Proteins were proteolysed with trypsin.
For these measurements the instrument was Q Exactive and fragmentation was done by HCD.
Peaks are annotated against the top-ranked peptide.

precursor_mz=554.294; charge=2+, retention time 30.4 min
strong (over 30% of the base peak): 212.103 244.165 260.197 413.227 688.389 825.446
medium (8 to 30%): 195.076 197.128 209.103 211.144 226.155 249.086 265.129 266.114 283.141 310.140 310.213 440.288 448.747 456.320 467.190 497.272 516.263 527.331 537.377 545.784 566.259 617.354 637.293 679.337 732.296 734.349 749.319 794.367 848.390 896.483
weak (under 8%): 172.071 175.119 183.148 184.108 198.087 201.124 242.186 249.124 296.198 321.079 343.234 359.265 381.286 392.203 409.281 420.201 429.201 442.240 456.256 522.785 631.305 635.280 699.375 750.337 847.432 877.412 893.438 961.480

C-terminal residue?
K = lysine.

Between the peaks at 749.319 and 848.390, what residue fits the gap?
That is a gap of 99.071, so it matches valine (V) (residue mass 99.068).

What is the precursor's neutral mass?
The value is 1106.573 Da, the product of (m/z − 1.00728) and 2.

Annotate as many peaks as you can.
260.20 is y2 +IK, 359.27 is y3 +V, 617.35 is y5 +EE, 688.39 is y6 +A, 825.45 is y7 +H, 413.23 is y7 2+, 896.48 is y8 +A, 448.75 is y8 2+, 497.27 is y9 2+ +P, 212.10 is b2 +NP, 283.14 is b3 +A, 420.20 is b4 +H, 749.32 is b7 +AEE, 848.39 is b8 +V, 961.48 is b9 +I, 242.19 is y2-H2O, 195.08 is b2-NH3, 265.13 is b3-H2O, 266.11 is b3-NH3, 732.30 is b7-NH3, 184.11 is a2, 392.20 is a4, 545.78 is prec-NH3 2+, 209.10 is AH internal, 429.20 is AEEV internal, 467.19 is HAEE internal, 635.28 is PAHAEE internal

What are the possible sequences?
NPAHAEEVIK
Est. probability: 99%

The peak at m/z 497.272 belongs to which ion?
Ion: y9 2+. m/z: 497.272. Corresponds to the last 9 residues (PAHAEEVIK), charge 2+.

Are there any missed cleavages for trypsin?
There are none.

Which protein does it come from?
CoA-binding domain-containing protein (aq_1869, O67717), residues 84 to 93.